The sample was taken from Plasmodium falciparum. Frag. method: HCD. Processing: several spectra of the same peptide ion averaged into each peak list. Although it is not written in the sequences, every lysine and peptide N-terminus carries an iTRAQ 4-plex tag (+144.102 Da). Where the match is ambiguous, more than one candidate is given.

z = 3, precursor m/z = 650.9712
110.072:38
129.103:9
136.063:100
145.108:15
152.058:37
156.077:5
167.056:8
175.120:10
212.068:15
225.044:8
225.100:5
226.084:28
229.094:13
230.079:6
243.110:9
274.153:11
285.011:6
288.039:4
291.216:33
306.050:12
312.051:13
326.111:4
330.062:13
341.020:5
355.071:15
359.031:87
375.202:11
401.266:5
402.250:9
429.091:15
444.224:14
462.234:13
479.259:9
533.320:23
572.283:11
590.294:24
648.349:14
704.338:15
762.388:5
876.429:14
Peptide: ETSQNQNENNDNQK
Certainty: high, 99%
Not ruled out: nothing close
Modified residues: only the fixed ones
Molecular formula: C70[13C]6H123N25[15N]2O33
Matched intensity: 31%
Backbone bonds with an ion: 10 of 13
Protein: Merozoite surface protein 9 (MSP9, Q8I5D2)
Order not fixed by the main ion series: Q6-E8, N12-Q13
Peak identities: 145.108 (tag ion); 274.153 (b1); 291.216 (y1); 375.202 (b2); 401.266 (y2-H2O); 402.250 (y2-NH3); 444.224 (b3-H2O); 462.234 (b3); 533.320 (y3); 572.283 (b4-H2O); 590.294 (b4); 648.349 (y4); 704.338 (b5); 762.388 (y5); 876.429 (y6)